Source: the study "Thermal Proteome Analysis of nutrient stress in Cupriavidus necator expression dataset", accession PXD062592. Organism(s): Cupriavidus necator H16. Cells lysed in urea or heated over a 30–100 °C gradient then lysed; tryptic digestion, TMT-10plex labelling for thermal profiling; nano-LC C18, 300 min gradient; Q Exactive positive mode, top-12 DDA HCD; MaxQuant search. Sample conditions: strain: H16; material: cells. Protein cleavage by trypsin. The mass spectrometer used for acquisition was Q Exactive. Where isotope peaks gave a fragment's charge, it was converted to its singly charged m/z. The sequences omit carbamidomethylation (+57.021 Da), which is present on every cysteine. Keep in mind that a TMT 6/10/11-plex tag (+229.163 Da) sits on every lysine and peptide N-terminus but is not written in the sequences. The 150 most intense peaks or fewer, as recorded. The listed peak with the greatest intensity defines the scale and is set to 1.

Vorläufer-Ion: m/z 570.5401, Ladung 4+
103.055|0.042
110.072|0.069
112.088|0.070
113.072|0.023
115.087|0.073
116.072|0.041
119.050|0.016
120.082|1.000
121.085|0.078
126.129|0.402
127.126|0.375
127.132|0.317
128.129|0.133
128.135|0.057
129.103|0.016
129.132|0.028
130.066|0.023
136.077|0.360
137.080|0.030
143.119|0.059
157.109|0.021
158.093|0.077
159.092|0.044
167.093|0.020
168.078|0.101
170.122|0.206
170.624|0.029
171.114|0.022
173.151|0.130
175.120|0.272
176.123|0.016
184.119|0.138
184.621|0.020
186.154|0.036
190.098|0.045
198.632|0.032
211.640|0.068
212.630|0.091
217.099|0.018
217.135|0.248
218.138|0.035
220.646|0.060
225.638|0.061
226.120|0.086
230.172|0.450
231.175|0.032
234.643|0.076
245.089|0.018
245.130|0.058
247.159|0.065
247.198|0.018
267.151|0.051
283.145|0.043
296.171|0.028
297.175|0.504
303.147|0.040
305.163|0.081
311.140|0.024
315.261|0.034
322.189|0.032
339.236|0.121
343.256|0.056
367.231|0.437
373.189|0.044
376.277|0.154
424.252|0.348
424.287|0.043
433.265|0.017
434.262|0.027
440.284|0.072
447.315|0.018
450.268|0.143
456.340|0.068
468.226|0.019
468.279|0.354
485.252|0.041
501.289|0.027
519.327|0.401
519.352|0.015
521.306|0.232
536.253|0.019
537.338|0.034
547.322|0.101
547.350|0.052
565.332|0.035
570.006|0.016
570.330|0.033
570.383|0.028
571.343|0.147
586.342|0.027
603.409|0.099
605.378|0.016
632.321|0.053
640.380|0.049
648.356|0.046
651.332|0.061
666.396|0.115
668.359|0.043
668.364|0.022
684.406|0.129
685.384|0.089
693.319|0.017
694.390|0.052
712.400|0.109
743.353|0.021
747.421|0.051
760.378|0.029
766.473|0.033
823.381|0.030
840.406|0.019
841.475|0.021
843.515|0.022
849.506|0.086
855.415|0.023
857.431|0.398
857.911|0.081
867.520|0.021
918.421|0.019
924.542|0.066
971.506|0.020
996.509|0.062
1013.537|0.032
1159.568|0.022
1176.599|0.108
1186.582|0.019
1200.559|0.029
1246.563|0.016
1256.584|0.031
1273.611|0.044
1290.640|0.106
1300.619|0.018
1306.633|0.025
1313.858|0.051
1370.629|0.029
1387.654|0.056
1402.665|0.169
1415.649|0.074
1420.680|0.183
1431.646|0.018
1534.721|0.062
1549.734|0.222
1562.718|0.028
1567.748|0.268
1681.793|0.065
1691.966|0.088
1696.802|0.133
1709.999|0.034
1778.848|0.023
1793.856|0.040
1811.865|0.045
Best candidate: none found
Precursor neutral mass: 2278.131 Da